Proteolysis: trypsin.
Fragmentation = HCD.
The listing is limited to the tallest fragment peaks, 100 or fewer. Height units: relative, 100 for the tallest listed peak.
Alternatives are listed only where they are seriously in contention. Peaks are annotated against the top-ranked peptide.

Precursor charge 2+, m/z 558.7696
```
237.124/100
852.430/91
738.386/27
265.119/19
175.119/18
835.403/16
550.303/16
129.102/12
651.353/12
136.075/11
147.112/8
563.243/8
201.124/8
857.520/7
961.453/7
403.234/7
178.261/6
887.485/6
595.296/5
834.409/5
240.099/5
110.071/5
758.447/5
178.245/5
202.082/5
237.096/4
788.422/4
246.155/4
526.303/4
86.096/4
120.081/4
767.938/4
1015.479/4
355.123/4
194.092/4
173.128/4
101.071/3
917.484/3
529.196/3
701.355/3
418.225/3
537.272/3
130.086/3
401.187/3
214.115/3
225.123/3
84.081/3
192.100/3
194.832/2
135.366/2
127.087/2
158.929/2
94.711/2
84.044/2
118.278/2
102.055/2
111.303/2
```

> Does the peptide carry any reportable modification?
No, nothing to report.

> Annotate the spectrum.
- 175.119: y1+
- 403.234: y3+
- 550.303: y4+
- 651.353: y5+
- 738.386: y6+
- 852.430: y7+
- 265.119: b2+
- 834.409: y7-H2O+
- 835.403: y7-NH3+
- 237.124: a2+
- 202.082: int. NS
- 86.096: immonium L/I
- 120.081: immonium F
- 136.075: immonium Y

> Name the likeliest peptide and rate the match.
TYNSTFIDR
Confidence: almost certain

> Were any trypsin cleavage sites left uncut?
No.